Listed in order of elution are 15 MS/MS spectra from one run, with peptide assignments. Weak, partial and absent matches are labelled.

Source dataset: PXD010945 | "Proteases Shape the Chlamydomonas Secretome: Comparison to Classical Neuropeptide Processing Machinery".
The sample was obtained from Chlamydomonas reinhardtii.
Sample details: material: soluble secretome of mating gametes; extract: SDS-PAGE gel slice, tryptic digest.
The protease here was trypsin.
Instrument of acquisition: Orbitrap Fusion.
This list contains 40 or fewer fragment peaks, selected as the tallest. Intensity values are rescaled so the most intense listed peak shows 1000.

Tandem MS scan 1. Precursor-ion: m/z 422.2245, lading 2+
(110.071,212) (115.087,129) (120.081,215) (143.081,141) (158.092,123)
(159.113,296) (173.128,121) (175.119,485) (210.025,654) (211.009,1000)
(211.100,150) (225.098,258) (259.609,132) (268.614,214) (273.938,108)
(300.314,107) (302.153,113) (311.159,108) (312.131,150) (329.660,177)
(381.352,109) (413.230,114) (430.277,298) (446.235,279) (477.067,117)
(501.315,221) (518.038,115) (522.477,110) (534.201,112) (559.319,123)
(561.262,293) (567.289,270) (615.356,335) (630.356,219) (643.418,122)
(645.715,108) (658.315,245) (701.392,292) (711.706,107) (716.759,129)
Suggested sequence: not identified

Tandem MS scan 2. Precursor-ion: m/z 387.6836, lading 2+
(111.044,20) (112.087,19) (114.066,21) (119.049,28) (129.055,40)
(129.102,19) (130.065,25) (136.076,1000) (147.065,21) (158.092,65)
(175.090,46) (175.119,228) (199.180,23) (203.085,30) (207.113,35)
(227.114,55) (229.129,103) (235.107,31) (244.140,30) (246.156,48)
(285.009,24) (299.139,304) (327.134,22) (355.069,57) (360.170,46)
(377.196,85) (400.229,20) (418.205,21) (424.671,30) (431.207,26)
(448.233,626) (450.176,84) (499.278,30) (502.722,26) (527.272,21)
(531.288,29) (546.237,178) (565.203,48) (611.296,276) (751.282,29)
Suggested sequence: not identified

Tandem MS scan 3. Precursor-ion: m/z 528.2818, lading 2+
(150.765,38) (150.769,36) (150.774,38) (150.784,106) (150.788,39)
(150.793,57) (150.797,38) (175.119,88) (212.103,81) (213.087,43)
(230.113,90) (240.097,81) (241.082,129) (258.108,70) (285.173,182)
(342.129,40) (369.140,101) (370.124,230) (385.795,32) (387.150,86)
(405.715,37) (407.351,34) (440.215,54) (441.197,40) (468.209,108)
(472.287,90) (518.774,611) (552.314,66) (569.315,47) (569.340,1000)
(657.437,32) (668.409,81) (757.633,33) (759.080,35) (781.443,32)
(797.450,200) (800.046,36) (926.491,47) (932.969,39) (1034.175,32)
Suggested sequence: unidentified
A peptide near this m/z would explain some peaks: QEEVPPTVR/2 at m/z 527.78, with y1 175.119, b2 258.108, b3 387.150, y4 472.287, y5 569.340, y6 668.409, y7 797.450, y8 926.491

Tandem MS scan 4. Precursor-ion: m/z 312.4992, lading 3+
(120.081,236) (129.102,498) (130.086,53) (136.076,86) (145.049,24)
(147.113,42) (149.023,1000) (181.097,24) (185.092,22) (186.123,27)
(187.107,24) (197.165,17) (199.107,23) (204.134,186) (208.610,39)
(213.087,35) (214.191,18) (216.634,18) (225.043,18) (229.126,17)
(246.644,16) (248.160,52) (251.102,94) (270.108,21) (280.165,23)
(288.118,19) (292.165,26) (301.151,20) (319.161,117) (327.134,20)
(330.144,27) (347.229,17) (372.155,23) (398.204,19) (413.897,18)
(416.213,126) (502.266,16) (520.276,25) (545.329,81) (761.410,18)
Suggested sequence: DYKIPDGK, 0.90
PTMs: none; Calculated mass: 934.4760 Da; Bond coverage: 4 of 7; Stretches of unproven order: D1-I4
Peak annotations:
ion	m/z
y1	147.113
y2	204.134
y3	319.161
y4	416.213
y4 2+	208.610
b4	520.276
y1-H2O	129.102
y1-NH3	130.086
y2-H2O	186.123
y2-NH3	187.107
y3-H2O	301.151
y4-H2O	398.204
b4-H2O	502.266
a2	251.102
int PDG	270.108
Y immonium	136.076

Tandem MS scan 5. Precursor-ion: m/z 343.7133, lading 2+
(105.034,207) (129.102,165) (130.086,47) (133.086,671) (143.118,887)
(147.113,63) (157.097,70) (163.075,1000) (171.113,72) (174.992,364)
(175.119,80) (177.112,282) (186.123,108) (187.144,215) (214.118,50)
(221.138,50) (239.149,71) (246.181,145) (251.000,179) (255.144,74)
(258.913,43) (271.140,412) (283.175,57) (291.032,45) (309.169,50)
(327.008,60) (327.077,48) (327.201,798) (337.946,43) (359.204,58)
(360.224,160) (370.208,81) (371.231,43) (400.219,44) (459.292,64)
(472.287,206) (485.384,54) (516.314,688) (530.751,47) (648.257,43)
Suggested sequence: GLGVNVK, 0.85 or another sequence or form, 0.15
PTMs: none; Calculated mass: 685.4123 Da; Bond coverage: 5 of 6; Stretches of unproven order: G1-L2
Peak annotations:
ion	m/z
y1	147.113
y2	246.181
y3	360.224
y4	459.292
y5	516.314
b2	171.113
b4	327.201
y1-H2O	129.102
y1-NH3	130.086
a2	143.118
int GVN	271.140
int GVNV	370.208

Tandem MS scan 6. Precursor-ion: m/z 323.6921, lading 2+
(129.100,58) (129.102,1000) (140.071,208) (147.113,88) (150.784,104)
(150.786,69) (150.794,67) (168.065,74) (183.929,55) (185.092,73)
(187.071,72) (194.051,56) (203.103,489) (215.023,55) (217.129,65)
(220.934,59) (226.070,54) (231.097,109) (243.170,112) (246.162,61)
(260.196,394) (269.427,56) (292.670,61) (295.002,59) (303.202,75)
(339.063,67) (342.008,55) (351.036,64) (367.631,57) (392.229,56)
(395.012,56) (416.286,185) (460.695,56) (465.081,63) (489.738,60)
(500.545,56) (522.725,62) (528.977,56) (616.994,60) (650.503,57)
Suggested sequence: unidentified

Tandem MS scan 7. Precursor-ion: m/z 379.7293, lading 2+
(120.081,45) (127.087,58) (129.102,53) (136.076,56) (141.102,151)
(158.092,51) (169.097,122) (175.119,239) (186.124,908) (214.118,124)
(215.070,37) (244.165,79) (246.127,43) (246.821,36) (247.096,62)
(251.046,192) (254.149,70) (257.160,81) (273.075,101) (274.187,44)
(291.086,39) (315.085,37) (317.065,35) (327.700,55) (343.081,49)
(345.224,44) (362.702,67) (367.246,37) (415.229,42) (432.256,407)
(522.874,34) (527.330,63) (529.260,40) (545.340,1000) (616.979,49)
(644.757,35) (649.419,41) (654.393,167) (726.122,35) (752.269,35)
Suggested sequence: NVLSAVR, 0.90
PTMs: none; Calculated mass: 757.4446 Da; Bond coverage: 5 of 6; Stretches of unproven order: N1-V2
Peak annotations:
ion	m/z
y1	175.119
y2	274.187
y3	345.224
y4	432.256
y5	545.340
b2	214.118
y1-NH3	158.092
y2-NH3	257.160
y4-NH3	415.229
y5-H2O	527.330
a2	186.124

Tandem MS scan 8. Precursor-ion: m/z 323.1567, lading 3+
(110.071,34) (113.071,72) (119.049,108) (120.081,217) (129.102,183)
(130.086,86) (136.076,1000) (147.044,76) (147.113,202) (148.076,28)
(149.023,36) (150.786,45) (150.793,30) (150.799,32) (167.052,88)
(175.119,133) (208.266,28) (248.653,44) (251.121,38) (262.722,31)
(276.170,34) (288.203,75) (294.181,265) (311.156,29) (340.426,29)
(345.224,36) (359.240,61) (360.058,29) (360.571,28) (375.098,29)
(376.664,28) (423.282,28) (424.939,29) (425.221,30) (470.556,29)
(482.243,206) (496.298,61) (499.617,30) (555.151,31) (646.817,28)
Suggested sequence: no confident match

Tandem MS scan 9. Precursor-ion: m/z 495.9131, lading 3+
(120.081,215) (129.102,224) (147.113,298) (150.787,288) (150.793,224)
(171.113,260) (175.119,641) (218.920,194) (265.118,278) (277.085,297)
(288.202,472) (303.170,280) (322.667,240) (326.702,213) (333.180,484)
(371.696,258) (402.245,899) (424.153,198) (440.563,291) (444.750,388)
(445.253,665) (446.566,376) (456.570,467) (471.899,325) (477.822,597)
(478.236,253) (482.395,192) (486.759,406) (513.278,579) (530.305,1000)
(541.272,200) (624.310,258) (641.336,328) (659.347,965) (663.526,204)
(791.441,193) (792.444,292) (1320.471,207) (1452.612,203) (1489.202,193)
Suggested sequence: unknown

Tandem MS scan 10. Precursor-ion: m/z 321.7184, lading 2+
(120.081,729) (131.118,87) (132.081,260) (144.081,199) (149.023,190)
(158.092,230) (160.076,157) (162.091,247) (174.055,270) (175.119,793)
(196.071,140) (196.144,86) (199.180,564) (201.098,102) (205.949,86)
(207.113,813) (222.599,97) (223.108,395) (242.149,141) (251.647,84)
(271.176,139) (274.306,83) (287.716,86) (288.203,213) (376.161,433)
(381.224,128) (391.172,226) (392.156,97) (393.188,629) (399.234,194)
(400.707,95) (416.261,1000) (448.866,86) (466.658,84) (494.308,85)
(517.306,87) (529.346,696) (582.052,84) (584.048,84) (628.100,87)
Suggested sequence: no peptide assigned

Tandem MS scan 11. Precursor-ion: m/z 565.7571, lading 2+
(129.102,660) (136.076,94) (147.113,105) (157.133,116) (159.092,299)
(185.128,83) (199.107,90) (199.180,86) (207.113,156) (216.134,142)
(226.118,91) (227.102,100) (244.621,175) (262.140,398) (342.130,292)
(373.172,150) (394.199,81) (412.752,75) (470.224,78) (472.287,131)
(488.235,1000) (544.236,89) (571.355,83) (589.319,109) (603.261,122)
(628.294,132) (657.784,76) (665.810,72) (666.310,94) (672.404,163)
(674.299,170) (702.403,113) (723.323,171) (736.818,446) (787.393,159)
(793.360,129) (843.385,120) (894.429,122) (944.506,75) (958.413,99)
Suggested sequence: unassigned

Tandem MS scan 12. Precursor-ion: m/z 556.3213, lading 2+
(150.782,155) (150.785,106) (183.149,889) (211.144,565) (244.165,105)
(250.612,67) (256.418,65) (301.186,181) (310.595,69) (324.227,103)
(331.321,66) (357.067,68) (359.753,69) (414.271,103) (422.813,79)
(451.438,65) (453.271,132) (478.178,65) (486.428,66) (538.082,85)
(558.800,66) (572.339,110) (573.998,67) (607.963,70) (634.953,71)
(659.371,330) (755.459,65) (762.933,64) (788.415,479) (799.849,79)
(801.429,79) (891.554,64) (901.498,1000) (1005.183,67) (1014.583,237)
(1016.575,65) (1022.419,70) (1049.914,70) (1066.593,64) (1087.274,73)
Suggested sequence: no confident match

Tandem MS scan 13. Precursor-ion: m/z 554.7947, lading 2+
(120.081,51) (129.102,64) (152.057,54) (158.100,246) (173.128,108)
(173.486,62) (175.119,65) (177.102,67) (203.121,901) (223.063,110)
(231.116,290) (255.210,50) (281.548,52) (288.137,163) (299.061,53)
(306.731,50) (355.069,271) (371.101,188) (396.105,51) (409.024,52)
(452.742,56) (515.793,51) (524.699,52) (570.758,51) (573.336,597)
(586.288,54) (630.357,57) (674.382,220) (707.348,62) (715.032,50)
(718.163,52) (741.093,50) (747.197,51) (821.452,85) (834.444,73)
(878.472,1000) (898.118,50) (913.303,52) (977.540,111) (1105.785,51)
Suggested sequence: not identified

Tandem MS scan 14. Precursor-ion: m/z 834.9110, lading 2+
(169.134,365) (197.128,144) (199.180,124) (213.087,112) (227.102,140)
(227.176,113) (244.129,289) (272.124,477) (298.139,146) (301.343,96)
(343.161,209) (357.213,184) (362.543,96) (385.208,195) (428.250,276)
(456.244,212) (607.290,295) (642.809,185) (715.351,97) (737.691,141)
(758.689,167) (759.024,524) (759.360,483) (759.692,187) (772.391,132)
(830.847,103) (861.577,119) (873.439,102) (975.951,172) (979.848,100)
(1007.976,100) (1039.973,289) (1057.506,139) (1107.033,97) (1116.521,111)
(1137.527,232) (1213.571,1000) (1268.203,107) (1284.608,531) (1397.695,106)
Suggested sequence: unknown

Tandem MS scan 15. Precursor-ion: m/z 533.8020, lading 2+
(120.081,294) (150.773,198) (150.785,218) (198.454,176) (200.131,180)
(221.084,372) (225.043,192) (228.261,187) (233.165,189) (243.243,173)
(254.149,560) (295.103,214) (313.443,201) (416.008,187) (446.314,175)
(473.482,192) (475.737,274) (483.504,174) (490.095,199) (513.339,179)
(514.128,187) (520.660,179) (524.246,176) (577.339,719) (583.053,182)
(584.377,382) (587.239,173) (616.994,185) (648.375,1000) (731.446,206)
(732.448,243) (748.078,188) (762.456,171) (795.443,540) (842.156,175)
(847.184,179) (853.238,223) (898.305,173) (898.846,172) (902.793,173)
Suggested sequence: unidentified